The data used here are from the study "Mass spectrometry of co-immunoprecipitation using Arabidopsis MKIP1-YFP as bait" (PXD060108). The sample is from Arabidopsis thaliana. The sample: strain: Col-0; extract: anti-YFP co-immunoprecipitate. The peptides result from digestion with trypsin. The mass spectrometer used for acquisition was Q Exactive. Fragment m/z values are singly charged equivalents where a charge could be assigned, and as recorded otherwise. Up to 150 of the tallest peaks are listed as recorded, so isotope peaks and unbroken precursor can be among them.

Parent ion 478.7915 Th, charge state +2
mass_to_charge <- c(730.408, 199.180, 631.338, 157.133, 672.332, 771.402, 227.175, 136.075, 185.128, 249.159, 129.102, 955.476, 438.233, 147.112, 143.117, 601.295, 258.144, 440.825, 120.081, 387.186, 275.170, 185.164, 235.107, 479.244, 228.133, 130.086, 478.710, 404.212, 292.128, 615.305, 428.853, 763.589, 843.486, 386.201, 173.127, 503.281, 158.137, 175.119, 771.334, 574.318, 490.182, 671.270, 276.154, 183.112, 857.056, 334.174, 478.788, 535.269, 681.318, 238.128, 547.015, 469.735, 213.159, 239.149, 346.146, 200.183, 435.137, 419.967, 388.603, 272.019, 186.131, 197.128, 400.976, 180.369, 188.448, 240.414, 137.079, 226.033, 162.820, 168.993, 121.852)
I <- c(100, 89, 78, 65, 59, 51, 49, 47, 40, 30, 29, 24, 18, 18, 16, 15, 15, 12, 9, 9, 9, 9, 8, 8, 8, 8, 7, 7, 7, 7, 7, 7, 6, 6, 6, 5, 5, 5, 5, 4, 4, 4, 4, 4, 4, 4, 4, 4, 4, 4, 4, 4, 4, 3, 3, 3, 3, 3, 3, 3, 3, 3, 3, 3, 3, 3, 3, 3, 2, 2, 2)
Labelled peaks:
129.102 → y1-18
130.086 → y1-17
147.112 → y1
185.164 → int LV-28
199.180 → a2
200.183 → a2+i
213.159 → int LV
227.175 → b2
228.133 → int VQ
258.144 → y2-18
276.154 → y2
386.201 → y3-18
387.186 → y3-17
404.212 → y3
478.788 → prec^2
503.281 → y4
574.318 → y5
631.338 → y6
730.408 → y7
843.486 → y8
Potential peptides: {"LLVGAVQEK": 0.99}
Chemical formula: C43H77N11O13; Theoretical neutral mass: 955.5702 Da; Share of listed intensity explained: 45%; Residues whose order the peaks leave open: none